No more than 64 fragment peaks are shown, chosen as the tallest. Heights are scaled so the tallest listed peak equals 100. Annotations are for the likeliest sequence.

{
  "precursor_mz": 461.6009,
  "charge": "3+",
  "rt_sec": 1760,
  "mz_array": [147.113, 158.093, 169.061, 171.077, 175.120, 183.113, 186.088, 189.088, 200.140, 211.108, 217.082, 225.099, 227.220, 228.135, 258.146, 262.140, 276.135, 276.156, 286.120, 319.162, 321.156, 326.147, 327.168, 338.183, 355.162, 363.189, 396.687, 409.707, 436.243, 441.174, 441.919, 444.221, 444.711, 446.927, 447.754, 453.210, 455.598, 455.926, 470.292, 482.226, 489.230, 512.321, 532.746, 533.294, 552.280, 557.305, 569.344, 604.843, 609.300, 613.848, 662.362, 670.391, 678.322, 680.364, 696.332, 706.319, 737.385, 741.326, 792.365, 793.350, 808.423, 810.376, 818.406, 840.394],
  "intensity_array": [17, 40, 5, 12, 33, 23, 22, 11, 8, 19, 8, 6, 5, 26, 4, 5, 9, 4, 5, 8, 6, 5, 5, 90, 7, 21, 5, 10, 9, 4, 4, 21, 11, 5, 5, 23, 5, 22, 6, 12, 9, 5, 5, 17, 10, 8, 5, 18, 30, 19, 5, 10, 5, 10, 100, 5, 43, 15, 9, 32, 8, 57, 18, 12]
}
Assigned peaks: [(158.093, "y1-NH3"), (175.120, "y1"), (436.243, "y8++"), (444.221, "y4"), (455.598, "precursor-H2O+++"), (455.926, "precursor-NH3+++"), (470.292, "b8++"), (512.321, "b4"), (557.305, "y10++"), (569.344, "b5"), (604.843, "b11++"), (613.848, "y11++"), (670.391, "b6")]
Proposed peptide: RLIEGTIRPGDR (almost certain)
PTMs: none
Formula: C58H103N21O18
Bond coverage: 7 of 11
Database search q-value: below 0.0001
Protein match: Uridine 5'-monophosphate synthase (umps, B8JLL1)
Location: 105-116
Organism: Danio rerio
Neutral mass: 1381.781 Da
Residues whose order the peaks leave open: I3-E4, I7-R8, P9-D11
Probably co-isolated: LNSGVDYR (2+, m/z 462.23): b2 228.135, y2 338.183, y3 453.210, y4 552.280, y5 609.300, y6 696.332, y7 810.376

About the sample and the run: This one is from Danio rerio. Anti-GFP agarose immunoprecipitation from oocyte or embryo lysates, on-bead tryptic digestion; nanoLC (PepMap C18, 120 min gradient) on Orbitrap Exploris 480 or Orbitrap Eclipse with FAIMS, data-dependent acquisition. The digestion used trypsin. Spectra were acquired by HCD fragmentation.